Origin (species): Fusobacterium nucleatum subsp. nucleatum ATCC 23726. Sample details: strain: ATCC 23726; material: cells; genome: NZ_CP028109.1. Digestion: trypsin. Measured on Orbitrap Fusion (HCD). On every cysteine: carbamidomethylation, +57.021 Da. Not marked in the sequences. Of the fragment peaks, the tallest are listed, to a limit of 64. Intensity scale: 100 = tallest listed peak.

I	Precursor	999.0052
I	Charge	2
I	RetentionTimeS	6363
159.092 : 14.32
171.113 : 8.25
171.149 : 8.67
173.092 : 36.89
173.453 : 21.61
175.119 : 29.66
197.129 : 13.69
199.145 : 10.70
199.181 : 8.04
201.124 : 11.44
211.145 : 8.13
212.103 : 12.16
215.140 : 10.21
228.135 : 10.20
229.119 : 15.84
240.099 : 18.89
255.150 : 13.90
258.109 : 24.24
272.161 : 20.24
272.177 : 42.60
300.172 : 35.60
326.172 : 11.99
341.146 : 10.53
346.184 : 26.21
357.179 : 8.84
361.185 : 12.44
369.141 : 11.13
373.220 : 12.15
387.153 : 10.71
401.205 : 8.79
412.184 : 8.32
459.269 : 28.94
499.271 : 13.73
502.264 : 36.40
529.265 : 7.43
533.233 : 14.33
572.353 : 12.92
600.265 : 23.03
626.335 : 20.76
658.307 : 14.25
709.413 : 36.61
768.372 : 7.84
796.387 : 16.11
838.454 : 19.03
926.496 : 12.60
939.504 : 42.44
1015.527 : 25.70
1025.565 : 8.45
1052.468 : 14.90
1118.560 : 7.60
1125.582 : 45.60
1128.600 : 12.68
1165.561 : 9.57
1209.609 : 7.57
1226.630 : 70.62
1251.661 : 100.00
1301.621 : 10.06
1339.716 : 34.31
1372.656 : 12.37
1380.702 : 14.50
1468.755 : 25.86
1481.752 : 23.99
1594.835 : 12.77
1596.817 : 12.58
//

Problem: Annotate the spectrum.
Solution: 175.119 = y1+ +R | 346.184 = y3+ +GN | 459.269 = y4+ +I | 572.353 = y5+ +I | 709.413 = y6+ +H | 838.454 = y7+ +E | 939.504 = y8+ +T | 1125.582 = y9+ +W | 1226.630 = y10+ +T | 1339.716 = y11+ +I | 1468.755 = y12+ +E | 1596.817 = y13+ +Q | 173.092 = b2+ +TA | 272.161 = b3+ +V | 401.205 = b4+ +E | 529.265 = b5+ +Q | 658.307 = b6+ +E | 1209.609 = y10-NH3+ | 357.179 = VEQ internal | 369.141 = EQE-H2O internal | 387.153 = EQE internal | 502.264 = ITWT internal | 159.092 = immonium W

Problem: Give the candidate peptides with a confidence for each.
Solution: TAVEQEITWTEHIIGNR
How sure: 0.99